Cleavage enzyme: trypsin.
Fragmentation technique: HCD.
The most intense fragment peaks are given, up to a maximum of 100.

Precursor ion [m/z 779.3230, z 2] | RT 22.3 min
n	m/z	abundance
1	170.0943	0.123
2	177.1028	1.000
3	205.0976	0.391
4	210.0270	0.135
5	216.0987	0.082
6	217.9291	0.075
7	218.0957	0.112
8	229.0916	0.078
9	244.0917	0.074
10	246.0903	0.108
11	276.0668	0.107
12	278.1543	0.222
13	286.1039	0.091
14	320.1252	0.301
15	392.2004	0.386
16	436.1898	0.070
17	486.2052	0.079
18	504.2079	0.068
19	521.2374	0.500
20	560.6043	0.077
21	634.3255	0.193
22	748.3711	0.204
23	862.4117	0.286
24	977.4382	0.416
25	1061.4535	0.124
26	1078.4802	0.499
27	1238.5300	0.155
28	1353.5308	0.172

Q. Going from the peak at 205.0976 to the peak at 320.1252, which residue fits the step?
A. The residue mass of aspartate (D) is 115.0269, which matches the gap of 115.0276.

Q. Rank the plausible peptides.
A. GFDC[+57.0215]TDNNIENMK
Confidence: high, 99%

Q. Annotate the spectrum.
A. 177.1028 [a2] | 205.0976 [b2] | 216.0987 [int. EN-CO] | 218.0957 [int. NM-CO] | 229.0916 [int. NN] | 244.0917 [int. EN] | 246.0903 [int. NM] | 276.0668 [int. DC[+57.0215]] | 278.1543 [y2] | 320.1252 [b3] | 392.2004 [y3] | 504.2079 [y4-NH3] | 521.2374 [y4] | 634.3255 [y5] | 748.3711 [y6] | 862.4117 [y7] | 977.4382 [y8] | 1061.4535 [y9-NH3] | 1078.4802 [y9] | 1238.5300 [y10] | 1353.5308 [y11]

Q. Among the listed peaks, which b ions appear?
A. b2 and b3.